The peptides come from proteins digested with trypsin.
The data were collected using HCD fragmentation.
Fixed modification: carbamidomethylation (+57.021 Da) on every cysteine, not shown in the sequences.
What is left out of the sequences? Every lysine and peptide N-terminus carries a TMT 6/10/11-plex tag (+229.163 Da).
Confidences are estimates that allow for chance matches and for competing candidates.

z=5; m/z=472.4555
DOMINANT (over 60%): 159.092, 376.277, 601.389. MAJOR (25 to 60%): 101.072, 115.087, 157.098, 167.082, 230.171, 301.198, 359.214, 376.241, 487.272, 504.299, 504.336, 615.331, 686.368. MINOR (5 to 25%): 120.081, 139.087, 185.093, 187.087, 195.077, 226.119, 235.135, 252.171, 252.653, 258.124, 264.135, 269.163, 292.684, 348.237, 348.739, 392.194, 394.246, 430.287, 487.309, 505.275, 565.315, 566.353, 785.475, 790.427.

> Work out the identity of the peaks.
376.277 y1; 504.336 y2; 601.389 y3; 301.198 y3 2+; 785.475 y5; 359.214 b1; 487.272 b2; 615.331 b3; 686.368 b4; 487.309 y2-NH3; 292.684 y3-NH3 2+; 157.098 internal-PS-CO; 167.082 internal-PS-H2O; 185.093 internal-PS; 226.119 internal-PQ; 258.124 internal-AW; 101.072 imm. Q; 159.092 imm. W; 230.171 whole tag

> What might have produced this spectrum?
EQQAWVIS[+79.9663]PPQPSPQK
Reliability: 0.98

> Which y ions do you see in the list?
y1, y2, y3 and y5.

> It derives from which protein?
Calmodulin-regulated spectrin-associated protein 2 (Camsap2, Q8C1B1), residues 898 to 913.

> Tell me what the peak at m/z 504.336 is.
m/z 504.336 is labelled y2, which refers to the last 2 residues (QK), charge 1+.